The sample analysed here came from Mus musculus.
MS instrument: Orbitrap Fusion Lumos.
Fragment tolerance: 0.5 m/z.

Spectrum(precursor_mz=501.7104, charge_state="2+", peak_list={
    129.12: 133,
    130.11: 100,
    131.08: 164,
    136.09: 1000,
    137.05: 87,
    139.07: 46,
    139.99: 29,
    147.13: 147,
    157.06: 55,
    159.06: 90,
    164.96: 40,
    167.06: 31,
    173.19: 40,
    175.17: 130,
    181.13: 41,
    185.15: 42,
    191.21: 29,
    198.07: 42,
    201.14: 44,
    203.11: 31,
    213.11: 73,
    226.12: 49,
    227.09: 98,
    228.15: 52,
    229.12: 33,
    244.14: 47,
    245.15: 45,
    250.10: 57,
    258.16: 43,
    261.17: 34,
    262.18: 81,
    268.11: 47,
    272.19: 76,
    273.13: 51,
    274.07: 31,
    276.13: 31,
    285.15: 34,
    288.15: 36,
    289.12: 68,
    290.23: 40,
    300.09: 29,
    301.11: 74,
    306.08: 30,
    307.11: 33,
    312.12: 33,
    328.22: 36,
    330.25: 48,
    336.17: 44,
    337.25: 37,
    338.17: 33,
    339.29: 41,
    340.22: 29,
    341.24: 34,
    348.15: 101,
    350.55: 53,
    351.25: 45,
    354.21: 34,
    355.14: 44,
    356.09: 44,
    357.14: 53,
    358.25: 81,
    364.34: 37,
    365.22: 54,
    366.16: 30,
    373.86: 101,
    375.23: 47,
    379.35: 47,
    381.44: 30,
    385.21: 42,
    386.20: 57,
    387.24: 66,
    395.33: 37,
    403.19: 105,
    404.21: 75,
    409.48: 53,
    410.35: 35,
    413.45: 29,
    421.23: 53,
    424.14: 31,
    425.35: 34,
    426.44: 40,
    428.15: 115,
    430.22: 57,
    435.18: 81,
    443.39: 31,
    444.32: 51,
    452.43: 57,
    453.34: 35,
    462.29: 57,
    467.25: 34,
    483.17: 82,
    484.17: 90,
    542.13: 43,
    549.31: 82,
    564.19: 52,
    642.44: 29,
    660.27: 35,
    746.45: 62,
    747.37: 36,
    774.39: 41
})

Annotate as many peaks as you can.
147.13 -> y(1) +K; 262.18 -> y(2) +D; 375.23 -> y(3) +L; 462.29 -> y(4) +S; 549.31 -> y(5) +S; 159.06 -> b(2) +SA; 129.12 -> y(1)-18; 358.25 -> y(3)-17; 746.45 -> y(7)-98; 373.86 -> y(7)-98^2; 131.08 -> a(2); 747.37 -> y(7)-98 13C

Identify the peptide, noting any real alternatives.
SAS[Phospho]QSSLDK 95%

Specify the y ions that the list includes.
y1, y2, y3, y4 and y5.

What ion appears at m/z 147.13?
m/z 147.13, ion y(1), the last residue (K), charge 1+.

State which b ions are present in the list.
b2.

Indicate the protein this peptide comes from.
C-Jun-amino-terminal kinase-interacting protein 4 (Spag9, Q58A65), residues 728 to 736.